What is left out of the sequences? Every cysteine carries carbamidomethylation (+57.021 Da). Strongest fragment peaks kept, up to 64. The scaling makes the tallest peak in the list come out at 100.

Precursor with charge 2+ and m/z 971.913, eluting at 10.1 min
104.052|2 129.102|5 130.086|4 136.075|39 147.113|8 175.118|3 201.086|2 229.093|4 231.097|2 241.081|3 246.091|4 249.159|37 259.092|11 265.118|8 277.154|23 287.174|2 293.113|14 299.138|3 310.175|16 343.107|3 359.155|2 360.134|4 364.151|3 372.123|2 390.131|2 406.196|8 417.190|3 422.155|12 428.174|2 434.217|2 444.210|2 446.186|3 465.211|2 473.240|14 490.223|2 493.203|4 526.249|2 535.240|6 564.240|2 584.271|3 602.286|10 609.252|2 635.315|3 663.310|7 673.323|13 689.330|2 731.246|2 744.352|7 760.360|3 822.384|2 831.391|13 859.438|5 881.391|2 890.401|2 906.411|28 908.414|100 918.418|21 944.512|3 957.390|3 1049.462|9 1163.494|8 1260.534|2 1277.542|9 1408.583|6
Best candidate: IYEEMNNMSSAAEYYK (confidence 99%)
Modified residues: none
Share of listed intensity explained: 63%
Observed mass: 1941.811 Da
Residues whose order the peaks leave open: I1-Y2
Peaks accounted for:
104.052|2 [imm(M)] 129.102|5 [y1-H2O] 130.086|4 [y1-NH3] 136.075|39 [imm(Y)] 147.113|8 [y1] 175.118|3 [none] 201.086|2 [internal AE] 229.093|4 [internal NN] 231.097|2 [internal EE-CO] 241.081|3 [internal EE-H2O] 246.091|4 [internal MN] 249.159|37 [a2] 259.092|11 [internal EE] 265.118|8 [internal YE-CO] 277.154|23 [b2] 287.174|2 [none] 293.113|14 [internal YE] 299.138|3 [none] 310.175|16 [y2] 343.107|3 [none] 359.155|2 [internal SAAE] 360.134|4 [internal MNN] 364.151|3 [internal AEY] 372.123|2 [internal EEM-H2O] 390.131|2 [internal EEM] 406.196|8 [b3] 417.190|3 [none] 422.155|12 [internal YEE] 428.174|2 [none] 434.217|2 [none] 444.210|2 [none] 446.186|3 [none] 465.211|2 [none] 473.240|14 [y3] 490.223|2 [none] 493.203|4 [none] 526.249|2 [none] 535.240|6 [b4] 564.240|2 [none] 584.271|3 [y4-H2O] 602.286|10 [y4] 609.252|2 [none] 635.315|3 [none] 663.310|7 [none] 673.323|13 [y5] 689.330|2 [none] 731.246|2 [none] 744.352|7 [y6] 760.360|3 [none] 822.384|2 [none] 831.391|13 [y7] 859.438|5 [none] 881.391|2 [none] 890.401|2 [none] 906.411|28 [none] 908.414|100 [none] 918.418|21 [y8] 944.512|3 [none] 957.390|3 [none] 1049.462|9 [y9] 1163.494|8 [y10] 1260.534|2 [y11-NH3] 1277.542|9 [y11] 1408.583|6 [y12]

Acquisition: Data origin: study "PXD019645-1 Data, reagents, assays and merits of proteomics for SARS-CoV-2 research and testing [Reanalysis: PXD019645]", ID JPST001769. Enzyme: trypsin. MS/MS acquired on Orbitrap Fusion Lumos.